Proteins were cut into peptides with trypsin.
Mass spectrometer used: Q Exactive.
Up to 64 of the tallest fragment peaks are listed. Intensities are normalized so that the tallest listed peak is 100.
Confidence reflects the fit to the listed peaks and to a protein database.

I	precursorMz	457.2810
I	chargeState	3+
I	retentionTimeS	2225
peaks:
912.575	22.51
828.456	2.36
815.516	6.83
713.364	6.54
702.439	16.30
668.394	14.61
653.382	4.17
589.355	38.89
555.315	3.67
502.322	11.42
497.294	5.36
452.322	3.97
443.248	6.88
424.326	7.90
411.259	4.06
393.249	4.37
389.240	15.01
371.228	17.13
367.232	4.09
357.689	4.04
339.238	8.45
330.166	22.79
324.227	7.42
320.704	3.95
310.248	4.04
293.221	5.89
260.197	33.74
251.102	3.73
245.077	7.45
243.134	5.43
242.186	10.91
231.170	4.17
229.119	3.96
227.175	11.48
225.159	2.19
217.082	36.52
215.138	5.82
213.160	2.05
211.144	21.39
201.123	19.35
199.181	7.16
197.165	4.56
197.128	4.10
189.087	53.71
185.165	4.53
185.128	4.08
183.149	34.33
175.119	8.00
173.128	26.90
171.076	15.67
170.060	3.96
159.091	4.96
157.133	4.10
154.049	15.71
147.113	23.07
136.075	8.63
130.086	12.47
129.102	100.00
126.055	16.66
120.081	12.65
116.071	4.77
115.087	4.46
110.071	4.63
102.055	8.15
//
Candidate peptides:
#1 SEIKPLLSIELK | secure, 99%
Modified residues: none
Calculated monoisotopic mass: 1368.8228 Da
Precursor error: -1.2 ppm
Backbone bonds with an ion: 10 of 11
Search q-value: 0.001
Observed mass: 1368.821 Da
Cleavage: one end was not made by the enzyme
Residues the ladder does not order: S1-E2
Identified fragments:
102.055 immonium E
129.102 y_1-H2O
130.086 y_1-NH3
147.113 y_1
173.128 internal-LS-CO
183.149 internal-PL-CO
189.087 a_2
199.181 internal-LL-CO
201.123 internal-LS
211.144 internal-PL
215.138 internal-EI-CO
217.082 b_2
227.175 internal-LL
242.186 y_2-H2O
243.134 internal-EI
260.197 y_2
324.227 internal-PLL
330.166 b_3
339.238 internal-IKP
371.228 y_3-H2O
389.240 y_3
411.259 internal-PLLS
443.248 internal-LSIE
452.322 internal-IKPL
502.322 y_4
555.315 b_5
589.355 y_5
653.382 internal-PLLSIE
668.394 b_6
702.439 y_6
815.516 y_7
912.575 y_8